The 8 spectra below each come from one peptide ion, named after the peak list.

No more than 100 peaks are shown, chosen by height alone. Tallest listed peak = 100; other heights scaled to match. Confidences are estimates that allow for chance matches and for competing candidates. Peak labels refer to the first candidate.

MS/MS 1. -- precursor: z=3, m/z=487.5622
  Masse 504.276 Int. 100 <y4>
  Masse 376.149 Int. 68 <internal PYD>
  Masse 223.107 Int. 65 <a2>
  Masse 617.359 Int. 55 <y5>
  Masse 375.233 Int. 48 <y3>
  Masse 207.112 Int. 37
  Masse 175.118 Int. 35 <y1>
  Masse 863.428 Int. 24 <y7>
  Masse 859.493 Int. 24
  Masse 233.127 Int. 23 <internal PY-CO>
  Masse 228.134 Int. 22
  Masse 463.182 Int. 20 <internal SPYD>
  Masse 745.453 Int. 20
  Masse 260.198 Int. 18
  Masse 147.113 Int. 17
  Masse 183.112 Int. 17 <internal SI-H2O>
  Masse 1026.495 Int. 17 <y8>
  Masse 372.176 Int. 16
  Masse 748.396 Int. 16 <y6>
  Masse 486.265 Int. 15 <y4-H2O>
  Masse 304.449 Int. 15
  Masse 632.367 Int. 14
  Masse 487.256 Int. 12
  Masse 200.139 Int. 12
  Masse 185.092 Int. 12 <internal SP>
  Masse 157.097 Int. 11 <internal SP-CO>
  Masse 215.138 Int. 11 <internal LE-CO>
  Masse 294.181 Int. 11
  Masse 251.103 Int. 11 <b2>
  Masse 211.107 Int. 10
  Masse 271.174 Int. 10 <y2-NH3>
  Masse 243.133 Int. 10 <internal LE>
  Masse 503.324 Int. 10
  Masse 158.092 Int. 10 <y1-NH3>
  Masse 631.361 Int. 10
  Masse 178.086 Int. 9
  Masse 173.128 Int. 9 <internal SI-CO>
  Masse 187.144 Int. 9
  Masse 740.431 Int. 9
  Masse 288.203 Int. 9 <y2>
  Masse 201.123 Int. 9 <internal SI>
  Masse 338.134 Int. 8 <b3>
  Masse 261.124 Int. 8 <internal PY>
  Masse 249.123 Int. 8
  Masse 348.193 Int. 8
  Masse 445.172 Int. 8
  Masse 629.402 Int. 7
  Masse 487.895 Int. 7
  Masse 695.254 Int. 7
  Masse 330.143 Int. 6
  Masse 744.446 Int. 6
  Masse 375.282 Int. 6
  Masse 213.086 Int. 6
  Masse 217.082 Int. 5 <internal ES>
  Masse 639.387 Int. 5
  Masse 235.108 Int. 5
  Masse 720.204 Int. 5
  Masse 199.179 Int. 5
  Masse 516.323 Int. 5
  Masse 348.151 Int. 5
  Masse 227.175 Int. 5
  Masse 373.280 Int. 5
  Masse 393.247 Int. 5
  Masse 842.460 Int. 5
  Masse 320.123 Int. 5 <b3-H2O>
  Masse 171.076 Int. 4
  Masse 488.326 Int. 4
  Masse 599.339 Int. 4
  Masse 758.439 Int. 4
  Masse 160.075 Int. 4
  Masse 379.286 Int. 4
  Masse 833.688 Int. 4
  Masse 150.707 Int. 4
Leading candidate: SYSPYDMLESIR [very high]

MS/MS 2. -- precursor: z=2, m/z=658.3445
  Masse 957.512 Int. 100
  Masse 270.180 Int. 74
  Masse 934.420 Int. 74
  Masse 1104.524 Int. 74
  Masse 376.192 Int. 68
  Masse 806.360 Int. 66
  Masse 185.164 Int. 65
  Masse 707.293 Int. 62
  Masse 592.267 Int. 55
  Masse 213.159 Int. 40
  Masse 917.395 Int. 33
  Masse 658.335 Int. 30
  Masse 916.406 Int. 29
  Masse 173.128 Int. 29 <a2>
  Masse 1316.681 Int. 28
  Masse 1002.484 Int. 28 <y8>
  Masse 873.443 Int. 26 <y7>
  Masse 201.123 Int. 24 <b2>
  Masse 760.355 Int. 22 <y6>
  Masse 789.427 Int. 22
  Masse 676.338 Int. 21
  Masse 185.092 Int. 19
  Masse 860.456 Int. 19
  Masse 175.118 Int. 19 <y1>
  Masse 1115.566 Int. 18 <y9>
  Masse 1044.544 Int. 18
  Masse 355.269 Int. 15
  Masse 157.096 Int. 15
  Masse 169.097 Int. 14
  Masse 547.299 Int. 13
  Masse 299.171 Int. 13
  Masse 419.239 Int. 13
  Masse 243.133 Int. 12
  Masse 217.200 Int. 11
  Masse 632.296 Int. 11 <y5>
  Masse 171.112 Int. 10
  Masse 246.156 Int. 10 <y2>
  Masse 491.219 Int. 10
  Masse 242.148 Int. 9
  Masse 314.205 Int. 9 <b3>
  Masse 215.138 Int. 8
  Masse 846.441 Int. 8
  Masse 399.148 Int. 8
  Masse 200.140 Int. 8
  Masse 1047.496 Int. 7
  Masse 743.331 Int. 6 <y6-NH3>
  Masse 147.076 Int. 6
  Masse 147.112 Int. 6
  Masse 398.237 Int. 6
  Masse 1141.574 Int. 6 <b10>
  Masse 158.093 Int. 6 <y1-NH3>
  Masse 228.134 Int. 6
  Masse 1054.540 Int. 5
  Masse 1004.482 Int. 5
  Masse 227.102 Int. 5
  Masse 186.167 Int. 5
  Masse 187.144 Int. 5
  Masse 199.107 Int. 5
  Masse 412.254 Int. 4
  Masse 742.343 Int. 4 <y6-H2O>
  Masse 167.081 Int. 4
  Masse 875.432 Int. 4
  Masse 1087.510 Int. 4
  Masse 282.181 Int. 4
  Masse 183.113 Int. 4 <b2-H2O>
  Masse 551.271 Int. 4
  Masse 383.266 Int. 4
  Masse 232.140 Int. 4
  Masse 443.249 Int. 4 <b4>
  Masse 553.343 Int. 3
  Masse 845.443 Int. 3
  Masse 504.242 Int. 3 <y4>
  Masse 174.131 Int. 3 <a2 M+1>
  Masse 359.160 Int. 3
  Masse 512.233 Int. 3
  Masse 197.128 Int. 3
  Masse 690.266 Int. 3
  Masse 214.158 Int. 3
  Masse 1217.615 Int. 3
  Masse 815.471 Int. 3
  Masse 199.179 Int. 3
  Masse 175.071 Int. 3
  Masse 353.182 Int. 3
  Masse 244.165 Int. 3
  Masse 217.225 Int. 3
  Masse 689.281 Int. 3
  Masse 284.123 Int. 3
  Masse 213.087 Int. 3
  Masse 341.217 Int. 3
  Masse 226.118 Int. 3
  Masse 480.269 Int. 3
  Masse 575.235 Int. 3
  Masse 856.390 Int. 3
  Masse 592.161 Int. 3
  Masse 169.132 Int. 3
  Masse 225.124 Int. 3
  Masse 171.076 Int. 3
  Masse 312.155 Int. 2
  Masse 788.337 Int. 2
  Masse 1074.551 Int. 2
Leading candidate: SLLEIQQEEAR [very high]

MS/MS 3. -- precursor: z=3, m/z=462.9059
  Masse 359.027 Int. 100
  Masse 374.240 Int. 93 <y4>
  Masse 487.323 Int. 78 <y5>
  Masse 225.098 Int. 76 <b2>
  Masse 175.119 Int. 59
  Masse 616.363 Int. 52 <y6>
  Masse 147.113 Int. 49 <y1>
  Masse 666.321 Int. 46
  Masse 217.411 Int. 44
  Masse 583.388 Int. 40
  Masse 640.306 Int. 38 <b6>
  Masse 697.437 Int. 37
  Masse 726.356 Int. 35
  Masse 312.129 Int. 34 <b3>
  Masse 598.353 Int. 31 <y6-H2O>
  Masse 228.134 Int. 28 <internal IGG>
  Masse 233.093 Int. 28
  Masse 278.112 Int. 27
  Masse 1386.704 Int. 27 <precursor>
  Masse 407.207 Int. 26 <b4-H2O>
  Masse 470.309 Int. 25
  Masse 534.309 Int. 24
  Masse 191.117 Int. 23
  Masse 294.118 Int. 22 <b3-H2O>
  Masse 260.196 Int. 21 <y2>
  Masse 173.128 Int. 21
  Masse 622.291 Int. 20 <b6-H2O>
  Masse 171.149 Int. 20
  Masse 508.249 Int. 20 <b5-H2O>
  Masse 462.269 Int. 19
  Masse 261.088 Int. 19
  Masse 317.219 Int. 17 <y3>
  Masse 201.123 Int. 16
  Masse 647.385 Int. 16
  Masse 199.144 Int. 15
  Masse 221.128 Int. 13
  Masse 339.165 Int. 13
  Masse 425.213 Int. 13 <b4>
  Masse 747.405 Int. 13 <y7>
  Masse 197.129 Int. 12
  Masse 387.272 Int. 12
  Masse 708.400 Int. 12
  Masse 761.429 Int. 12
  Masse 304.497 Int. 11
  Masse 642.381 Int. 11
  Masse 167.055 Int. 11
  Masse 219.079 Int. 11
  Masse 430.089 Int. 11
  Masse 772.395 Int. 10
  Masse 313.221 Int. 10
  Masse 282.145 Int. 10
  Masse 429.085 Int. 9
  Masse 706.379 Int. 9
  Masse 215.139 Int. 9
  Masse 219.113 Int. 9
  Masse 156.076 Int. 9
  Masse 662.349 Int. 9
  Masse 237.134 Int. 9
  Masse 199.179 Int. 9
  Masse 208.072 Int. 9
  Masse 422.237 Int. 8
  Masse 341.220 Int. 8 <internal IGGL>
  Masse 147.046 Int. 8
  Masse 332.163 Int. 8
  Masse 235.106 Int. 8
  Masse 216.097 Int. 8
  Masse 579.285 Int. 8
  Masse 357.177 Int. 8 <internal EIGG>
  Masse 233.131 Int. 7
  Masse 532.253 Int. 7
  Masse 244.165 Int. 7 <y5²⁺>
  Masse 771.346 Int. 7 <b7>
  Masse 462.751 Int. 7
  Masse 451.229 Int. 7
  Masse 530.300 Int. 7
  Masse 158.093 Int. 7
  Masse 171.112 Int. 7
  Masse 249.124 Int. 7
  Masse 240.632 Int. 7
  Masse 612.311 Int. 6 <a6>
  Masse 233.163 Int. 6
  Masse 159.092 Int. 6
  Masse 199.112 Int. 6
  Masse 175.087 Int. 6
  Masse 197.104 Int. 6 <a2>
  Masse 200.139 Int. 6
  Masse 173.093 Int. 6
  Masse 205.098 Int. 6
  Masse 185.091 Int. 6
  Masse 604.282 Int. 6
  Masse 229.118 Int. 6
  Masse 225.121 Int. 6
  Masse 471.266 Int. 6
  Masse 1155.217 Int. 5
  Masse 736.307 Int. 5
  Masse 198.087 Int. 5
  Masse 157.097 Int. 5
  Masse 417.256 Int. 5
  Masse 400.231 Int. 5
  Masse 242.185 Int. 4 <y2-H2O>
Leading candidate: SHSITNMEIGGLK [very high]

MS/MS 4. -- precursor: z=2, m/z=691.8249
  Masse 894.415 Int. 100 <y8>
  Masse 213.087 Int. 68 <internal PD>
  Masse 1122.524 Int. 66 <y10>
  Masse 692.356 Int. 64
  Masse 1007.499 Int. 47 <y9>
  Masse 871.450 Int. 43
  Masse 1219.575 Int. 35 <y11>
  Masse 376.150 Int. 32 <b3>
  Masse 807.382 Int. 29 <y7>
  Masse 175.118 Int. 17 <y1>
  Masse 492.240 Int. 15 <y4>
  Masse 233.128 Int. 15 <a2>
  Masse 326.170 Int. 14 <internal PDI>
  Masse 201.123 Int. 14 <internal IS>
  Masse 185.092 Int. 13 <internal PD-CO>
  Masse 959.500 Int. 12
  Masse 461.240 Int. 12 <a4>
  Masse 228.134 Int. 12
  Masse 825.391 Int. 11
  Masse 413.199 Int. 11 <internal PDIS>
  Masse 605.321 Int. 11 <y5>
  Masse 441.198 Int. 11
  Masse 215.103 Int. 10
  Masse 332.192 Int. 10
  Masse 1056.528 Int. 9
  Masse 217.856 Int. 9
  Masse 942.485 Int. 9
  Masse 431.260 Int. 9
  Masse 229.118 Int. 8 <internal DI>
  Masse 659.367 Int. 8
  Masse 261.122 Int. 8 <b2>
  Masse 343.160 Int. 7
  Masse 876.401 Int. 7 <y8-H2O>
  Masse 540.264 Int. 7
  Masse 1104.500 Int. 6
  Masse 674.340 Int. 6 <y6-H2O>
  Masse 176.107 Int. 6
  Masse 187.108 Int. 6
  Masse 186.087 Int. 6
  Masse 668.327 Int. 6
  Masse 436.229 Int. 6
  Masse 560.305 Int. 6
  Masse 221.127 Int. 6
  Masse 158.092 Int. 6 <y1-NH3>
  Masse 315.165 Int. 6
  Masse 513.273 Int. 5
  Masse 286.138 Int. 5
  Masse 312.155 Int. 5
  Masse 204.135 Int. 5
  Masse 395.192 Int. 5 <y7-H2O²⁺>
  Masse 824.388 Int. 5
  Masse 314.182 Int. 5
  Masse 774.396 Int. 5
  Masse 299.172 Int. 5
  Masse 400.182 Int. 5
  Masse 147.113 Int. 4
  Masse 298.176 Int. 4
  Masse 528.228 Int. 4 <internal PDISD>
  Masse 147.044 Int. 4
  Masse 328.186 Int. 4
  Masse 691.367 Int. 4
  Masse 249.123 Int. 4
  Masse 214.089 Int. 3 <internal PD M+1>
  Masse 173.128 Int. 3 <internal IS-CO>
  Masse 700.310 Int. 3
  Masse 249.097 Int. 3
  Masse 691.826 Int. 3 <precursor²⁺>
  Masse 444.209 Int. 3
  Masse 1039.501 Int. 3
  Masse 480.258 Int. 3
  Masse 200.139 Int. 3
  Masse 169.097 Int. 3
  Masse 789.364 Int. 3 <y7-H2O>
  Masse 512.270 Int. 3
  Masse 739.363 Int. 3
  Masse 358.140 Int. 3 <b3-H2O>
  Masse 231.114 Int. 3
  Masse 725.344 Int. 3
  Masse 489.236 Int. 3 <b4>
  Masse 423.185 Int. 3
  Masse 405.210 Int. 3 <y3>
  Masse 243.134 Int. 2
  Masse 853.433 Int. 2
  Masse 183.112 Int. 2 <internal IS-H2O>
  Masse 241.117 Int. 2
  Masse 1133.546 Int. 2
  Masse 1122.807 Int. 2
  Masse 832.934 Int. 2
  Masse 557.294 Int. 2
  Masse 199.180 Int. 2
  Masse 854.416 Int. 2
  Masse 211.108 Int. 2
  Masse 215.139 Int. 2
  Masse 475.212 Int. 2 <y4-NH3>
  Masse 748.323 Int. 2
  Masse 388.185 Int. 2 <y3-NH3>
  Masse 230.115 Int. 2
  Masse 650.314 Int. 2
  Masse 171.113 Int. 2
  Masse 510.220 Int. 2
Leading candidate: YPDISDSISTER [very high]

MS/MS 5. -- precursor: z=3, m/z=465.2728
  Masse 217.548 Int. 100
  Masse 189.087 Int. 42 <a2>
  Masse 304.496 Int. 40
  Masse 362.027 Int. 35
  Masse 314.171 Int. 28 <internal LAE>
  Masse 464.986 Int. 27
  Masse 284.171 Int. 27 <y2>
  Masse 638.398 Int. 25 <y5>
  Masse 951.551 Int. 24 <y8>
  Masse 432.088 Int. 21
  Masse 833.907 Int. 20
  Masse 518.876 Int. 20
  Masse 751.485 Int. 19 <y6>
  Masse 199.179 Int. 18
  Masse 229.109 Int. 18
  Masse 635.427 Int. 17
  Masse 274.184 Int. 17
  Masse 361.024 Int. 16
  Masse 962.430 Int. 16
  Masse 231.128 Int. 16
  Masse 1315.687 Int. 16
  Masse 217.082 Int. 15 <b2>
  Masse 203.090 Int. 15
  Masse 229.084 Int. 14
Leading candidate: DTILAELLQIHK [high]

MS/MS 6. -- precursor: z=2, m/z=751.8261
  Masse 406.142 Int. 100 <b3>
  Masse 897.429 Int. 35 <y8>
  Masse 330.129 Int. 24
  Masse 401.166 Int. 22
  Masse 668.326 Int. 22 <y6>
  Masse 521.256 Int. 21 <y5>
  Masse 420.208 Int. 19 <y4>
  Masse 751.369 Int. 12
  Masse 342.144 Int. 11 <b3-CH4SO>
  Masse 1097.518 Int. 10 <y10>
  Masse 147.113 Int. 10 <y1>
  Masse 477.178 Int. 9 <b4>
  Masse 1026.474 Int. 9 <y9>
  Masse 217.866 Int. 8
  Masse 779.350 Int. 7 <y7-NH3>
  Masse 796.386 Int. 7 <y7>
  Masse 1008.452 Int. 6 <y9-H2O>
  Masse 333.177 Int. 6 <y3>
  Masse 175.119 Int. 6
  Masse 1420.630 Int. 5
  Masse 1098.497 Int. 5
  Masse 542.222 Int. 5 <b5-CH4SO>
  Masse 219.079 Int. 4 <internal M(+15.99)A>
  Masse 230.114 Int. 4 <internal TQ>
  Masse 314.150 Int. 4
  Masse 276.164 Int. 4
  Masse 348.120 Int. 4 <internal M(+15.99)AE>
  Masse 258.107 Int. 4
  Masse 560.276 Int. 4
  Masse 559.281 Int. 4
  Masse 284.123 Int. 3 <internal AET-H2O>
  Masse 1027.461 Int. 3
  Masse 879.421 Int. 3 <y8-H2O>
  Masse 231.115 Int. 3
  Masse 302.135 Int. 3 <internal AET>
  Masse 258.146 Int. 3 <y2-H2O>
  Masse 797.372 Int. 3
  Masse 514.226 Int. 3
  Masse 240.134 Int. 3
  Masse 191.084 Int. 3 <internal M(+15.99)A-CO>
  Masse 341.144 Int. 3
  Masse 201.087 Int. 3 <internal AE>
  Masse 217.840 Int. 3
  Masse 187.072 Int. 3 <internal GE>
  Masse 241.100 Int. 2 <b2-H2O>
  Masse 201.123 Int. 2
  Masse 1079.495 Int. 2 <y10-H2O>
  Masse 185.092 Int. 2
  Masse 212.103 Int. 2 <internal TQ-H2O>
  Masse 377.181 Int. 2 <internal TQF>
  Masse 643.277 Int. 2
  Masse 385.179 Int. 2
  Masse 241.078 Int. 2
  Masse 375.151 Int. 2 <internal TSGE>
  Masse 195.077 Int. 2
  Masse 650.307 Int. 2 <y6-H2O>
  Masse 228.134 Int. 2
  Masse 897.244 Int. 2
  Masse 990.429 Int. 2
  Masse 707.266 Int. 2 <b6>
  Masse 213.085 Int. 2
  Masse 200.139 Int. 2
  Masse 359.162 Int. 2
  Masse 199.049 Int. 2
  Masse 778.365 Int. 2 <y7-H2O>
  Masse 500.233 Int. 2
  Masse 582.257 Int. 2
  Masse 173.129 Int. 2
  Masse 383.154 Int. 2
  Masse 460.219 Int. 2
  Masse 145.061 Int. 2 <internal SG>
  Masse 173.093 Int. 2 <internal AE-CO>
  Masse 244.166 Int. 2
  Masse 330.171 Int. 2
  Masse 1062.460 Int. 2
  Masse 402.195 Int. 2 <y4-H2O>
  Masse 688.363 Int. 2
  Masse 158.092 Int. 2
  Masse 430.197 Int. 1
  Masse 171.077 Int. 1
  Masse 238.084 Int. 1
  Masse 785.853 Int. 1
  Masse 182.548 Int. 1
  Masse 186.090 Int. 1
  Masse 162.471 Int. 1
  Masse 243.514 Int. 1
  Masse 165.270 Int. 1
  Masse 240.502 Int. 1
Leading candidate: (-17.03)-QFM(+15.99)AETQFTSGEK [very high]

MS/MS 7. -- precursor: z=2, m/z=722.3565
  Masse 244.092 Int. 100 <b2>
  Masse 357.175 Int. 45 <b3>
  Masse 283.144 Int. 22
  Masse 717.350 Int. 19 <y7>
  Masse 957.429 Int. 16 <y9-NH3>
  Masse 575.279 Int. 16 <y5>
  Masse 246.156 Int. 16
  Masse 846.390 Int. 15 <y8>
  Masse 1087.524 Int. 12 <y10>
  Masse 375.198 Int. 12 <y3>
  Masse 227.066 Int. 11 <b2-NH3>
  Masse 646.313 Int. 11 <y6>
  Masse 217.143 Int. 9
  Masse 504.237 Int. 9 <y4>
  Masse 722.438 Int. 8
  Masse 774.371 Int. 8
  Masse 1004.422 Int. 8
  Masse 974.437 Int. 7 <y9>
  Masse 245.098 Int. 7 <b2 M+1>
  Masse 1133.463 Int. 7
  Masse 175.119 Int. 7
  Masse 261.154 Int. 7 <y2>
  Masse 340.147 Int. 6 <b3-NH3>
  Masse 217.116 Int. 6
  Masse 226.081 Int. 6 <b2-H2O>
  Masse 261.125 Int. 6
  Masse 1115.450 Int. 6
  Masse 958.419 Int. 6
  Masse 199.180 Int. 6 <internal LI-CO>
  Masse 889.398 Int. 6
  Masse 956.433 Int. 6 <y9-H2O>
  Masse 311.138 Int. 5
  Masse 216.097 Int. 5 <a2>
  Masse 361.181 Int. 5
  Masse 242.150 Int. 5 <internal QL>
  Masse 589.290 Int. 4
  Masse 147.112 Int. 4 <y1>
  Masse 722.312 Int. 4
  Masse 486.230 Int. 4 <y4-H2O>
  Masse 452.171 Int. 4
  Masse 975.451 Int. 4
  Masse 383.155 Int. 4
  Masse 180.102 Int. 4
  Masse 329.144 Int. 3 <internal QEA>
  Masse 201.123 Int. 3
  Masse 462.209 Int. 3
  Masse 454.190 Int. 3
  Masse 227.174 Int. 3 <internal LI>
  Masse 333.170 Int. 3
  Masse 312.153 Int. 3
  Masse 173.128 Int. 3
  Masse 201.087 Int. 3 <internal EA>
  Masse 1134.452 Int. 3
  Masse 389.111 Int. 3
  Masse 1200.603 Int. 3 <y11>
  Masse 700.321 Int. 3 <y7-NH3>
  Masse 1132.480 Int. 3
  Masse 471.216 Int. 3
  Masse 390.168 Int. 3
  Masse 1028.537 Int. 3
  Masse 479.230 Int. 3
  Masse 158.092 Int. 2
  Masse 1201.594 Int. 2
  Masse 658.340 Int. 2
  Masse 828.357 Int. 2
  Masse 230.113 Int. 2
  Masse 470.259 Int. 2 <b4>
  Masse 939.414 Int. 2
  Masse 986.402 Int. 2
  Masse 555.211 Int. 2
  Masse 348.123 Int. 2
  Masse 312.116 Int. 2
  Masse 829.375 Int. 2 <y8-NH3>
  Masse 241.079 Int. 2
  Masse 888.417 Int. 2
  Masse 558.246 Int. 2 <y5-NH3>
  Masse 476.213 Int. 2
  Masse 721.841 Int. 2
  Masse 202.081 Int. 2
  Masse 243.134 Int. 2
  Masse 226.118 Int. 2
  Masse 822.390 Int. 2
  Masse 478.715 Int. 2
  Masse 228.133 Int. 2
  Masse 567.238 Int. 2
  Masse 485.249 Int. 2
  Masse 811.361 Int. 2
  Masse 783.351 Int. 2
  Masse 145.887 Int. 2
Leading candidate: DQLIQEAAAENNK [very high]

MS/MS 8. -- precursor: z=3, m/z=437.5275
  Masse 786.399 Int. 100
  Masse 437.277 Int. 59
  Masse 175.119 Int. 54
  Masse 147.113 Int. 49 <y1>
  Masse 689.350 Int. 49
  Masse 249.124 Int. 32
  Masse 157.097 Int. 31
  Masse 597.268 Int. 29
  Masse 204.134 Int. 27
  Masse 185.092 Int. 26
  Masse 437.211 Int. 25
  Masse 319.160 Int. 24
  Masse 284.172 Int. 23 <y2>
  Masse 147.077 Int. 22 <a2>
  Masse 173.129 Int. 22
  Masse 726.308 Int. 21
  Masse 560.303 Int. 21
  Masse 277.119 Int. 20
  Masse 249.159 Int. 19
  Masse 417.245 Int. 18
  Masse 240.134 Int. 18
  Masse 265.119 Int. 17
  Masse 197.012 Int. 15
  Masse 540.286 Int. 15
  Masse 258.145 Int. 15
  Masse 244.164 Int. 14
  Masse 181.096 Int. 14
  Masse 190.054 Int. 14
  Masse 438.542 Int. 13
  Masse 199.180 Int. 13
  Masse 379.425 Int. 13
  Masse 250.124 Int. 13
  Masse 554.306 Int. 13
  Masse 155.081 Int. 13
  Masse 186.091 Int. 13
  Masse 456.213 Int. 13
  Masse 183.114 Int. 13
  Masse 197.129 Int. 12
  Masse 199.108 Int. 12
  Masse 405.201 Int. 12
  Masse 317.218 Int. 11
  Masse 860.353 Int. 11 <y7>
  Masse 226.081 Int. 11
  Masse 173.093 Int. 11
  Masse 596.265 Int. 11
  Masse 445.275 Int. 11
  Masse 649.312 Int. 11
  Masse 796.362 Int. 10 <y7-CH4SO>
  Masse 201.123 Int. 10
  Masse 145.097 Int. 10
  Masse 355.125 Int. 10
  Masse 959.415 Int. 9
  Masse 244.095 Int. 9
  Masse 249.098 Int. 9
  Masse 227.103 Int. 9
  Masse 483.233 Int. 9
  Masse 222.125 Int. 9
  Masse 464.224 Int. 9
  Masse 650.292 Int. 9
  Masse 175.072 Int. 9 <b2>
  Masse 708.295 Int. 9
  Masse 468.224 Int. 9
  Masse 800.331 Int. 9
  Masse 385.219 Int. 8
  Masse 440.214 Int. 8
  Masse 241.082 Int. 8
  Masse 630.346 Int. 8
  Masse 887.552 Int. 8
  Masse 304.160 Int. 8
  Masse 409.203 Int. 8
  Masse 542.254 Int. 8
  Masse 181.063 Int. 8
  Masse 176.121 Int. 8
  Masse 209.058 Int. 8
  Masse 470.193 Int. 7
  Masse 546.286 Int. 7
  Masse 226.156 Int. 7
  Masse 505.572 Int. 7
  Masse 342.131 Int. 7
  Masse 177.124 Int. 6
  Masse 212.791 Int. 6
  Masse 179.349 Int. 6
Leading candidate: SSLYEQM(+15.99)GDHK [high]

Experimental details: The specimen is from Homo sapiens. The study tests a T2A self-cleaving peptide and a non-cleavable mutant as matched controls for TurboID proximity labeling, so that the protein of interest is present in both experimental and control setups. It is applied to find interactors of the glucocorticoid receptor and the SARS-CoV-2 nucleocapsid and NSP7 proteins in doxycycline-inducible human cells. Digestion protease: trypsin. Which instrument? Q Exactive HF. Multiply charged fragments may be listed at their singly charged m/z, since the data were charge-deconvoluted.